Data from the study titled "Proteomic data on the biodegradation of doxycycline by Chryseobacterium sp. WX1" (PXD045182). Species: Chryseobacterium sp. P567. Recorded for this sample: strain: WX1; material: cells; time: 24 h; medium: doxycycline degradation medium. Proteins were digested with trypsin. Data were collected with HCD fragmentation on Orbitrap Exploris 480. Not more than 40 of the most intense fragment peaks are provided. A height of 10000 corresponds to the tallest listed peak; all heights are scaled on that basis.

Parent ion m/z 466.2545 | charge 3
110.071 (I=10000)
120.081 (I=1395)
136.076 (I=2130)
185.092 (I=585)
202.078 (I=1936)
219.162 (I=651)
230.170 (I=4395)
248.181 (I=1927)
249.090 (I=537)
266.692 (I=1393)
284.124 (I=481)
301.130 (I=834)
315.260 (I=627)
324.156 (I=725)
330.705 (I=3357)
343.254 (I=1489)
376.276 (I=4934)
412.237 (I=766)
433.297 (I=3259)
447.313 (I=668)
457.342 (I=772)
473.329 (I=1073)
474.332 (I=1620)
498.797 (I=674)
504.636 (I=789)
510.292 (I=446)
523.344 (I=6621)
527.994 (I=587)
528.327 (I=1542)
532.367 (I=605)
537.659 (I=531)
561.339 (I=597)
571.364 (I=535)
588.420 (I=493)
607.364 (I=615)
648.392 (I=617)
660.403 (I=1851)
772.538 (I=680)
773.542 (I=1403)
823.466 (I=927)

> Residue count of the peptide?
Peptide length = 9 residues.

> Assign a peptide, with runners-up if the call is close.
M(ox)EALIYHFK(tmt)
Chance of being right: 98%

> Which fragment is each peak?
- imm(H), 110.071
- imm(F), 120.081
- imm(Y), 136.076
- tag ion, 230.170
- a2, 249.090
- b3-CH4SO, 284.124
- internal-YH, 301.130
- y3(2+), 330.705
- y1, 376.276
- y4(2+), 412.237
- b5-CH4SO, 510.292
- y2, 523.344
- y3, 660.403
- y4, 823.466

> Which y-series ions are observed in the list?
y1, y2, y3 and y4.

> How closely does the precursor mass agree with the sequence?
The computed m/z is 466.2547; the error is therefore -0.5 ppm.